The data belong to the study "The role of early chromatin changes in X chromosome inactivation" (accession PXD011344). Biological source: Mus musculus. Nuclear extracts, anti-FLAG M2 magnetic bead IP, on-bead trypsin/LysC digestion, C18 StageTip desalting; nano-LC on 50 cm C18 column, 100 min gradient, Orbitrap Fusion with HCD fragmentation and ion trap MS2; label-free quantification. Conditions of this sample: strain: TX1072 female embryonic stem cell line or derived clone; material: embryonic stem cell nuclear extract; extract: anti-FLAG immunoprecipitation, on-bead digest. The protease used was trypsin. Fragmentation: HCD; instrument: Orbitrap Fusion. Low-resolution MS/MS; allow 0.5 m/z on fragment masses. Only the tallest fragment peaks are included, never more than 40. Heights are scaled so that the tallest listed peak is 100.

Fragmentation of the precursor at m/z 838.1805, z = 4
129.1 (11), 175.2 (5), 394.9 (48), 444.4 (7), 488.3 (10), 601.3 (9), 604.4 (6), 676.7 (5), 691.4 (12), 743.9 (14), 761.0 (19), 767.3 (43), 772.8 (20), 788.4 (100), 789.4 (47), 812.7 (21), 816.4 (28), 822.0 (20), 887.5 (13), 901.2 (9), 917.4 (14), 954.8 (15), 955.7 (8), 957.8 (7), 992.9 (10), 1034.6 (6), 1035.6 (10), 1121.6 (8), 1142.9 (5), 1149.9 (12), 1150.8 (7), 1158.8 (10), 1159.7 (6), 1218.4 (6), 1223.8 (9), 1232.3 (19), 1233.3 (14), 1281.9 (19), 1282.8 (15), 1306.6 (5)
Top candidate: MDKLLGELHNLRDQHLNNSSFVPSTSLQR (confidence 0.99)
Formula: C143H233N45O46S | Error: -2.0 ppm | Explained intensity: 61% | Backbone bonds with an ion: 13 of 28 | Taxon: Mus musculus
Fragment assignments:
788.4 y7
789.4 y7 13C
822.0 b21(3+)
772.8 b20(3+)
1232.3 b21(2+)
1281.9 b22(2+)
954.8 y25(3+)
917.4 y24(3+)
743.9 b19(3+)
887.5 y8
691.4 y6
1149.9 b20-H2O(2+)
488.3 b4
1158.8 b20(2+)
992.9 y26(3+)
901.2 b15(2+)
601.3 b5
1121.6 y10
957.8 b16(2+)
444.4 y8(2+)
1034.6 y9
604.4 y5
676.7 b17(3+)
175.2 y1